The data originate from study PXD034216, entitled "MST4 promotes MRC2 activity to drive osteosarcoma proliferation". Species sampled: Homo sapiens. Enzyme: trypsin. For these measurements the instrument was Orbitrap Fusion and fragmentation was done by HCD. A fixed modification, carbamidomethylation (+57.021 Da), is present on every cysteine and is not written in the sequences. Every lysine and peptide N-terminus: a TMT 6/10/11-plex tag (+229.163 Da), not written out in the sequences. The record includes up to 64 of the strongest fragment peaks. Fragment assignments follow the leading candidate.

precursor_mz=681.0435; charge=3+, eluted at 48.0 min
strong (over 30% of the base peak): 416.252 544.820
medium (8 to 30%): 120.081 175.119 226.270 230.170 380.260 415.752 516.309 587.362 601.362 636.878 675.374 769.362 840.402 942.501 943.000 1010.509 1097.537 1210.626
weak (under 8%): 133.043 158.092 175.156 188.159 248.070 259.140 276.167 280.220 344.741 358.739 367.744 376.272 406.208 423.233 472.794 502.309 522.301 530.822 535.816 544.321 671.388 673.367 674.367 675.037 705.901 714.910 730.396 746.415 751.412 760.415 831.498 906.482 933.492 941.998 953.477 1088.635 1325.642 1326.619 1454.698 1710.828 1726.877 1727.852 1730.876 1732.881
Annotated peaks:
120.08 imm F
133.04 imm C(cam)
158.09 y1-NH3+
175.12 y1+
230.17 intact tag
248.07 int(SC)
259.14 y2-NH3+
276.17 y2+
358.74 b2++
406.21 y3-NH3+
416.25 b3++
423.23 y3+
472.79 b4++
516.31 b5++
522.30 y4+
535.82 b6-H2O++
544.82 b6++
601.36 b7++
636.88 b8++
671.39 b9-H2O++
675.04 p-H2O+++
675.37 p-NH3+++
751.41 b10-H2O++
760.42 b10++
769.36 y6+
831.50 b3+
840.40 y7+
953.48 y8+
1010.51 y9+
1088.64 b6+
1097.54 y10+
1210.63 y11+
1325.64 y12+
1454.70 y13+
Leading candidate: KEDISGIASCVFTR, probability 99%
Modified residues: only the fixed ones
Formula: C83[13C]8H151N21[15N]2O27S
Precursor mass error: +0.3 ppm
Share of listed intensity explained: 68%
Bond coverage: 12 of 13
Protein match: Lethal(2) giant larvae protein homolog 1 (LLGL1, Q15334)
Location: 906-919
Stretches of unproven order: S9-C10